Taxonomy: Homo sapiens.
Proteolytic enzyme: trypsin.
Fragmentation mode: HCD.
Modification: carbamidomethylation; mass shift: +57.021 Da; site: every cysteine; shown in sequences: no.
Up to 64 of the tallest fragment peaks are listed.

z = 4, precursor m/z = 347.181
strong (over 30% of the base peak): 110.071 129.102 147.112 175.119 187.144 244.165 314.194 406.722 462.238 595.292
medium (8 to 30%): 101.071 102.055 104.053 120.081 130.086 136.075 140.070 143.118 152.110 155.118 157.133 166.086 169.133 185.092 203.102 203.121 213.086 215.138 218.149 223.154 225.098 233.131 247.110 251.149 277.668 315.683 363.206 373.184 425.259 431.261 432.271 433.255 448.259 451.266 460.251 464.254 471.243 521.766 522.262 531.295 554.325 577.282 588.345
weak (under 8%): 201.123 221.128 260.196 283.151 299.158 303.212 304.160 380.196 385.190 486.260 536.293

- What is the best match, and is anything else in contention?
  TLETESHGLDRK
Certainty: near certain, 99%

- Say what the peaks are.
  102.055 [imm E], 110.071 [imm H], 129.102 [y1-H2O], 130.086 [y1-NH3], 147.112 [y1], 152.110 [y2++], 187.144 [a2], 215.138 [b2], 303.212 [y2], 363.206 [y6++], 406.722 [y7++], 462.238 [y8-H2O++], 471.243 [y8++], 521.766 [y9++], 577.282 [y10-H2O++], 588.345 [y5]

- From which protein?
  Signal-induced proliferation-associated 1-like protein 1 (SIPA1L1, O43166), residues 1376 to 1387.